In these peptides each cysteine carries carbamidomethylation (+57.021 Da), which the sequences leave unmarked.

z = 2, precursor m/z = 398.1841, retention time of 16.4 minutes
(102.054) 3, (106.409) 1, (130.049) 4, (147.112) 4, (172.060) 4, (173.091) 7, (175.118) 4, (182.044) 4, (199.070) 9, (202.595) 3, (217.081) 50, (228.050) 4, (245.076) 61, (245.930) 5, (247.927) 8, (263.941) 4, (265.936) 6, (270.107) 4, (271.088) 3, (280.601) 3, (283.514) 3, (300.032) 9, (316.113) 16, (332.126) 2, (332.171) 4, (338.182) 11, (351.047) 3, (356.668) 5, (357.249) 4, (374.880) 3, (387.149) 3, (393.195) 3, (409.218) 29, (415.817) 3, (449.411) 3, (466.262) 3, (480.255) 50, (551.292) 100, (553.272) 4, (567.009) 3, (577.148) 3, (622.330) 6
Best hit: DEAAAYR
Chance of being right: 98%
Runners-up: none found
Chemical formula: C33H50N10O13
Theoretical neutral mass: 794.3559 Da
Backbone bonds with an ion: 5 of 6
Identified fragments: 102.054 = imm E | 175.118 = y1 | 217.081 = a2 | 245.076 = b2 | 316.113 = b3 | 338.182 = y2 | 387.149 = b4 | 409.218 = y3 | 480.255 = y4 | 551.292 = y5

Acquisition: Recorded for this sample: run type: standard. Fragmentation: HCD. Source: synthetic peptides.